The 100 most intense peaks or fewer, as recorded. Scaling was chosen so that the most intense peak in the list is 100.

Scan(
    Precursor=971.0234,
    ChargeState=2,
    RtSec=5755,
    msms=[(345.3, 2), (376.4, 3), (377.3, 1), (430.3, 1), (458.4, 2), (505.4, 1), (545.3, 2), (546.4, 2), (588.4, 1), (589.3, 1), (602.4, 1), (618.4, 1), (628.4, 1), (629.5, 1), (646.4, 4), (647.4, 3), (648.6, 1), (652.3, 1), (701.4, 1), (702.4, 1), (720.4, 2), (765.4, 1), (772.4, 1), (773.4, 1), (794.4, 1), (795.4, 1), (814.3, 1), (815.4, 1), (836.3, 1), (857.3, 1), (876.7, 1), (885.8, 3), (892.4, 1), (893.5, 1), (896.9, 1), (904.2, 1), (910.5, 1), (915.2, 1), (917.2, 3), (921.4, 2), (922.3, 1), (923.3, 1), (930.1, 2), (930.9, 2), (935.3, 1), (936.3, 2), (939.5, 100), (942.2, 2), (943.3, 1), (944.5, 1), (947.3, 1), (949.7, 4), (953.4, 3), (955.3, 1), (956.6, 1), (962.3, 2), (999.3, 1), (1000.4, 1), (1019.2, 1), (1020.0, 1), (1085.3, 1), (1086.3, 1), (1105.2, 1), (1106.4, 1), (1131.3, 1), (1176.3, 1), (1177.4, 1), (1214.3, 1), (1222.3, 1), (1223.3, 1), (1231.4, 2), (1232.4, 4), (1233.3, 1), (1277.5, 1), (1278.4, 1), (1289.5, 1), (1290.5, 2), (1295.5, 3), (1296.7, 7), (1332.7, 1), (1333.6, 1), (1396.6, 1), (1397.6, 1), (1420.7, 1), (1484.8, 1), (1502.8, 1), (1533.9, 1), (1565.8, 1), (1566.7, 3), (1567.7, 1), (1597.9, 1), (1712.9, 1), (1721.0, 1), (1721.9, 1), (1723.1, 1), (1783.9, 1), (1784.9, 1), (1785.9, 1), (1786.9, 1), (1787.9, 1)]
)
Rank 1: (tmt)-DLSTPAQYALM(ox)EK(tmt)
Est. probability: 0.90
Error: -0.4 ppm | Explained intensity: 6% | Order taken from the database: D1-S3, P5-E12
Fragment assignments:
376.4  y1+
1295.5  y9+
545.3  b3+
646.4  b4+
377.3  y1+ iso1

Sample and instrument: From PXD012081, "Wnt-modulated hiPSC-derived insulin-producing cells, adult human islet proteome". This one is from Homo sapiens. Sample conditions: run type: fraction series; material: hiPSC-derived pancreatic endocrine cells and adult pancreatic islets (mixed in TMT pool); extract: basic pH reversed-phase peptide fraction. The protein sample was treated with trypsin for digestion. Acquisition: CID on Orbitrap Fusion. Fragments were measured at unit resolution, so match them within 0.5 m/z.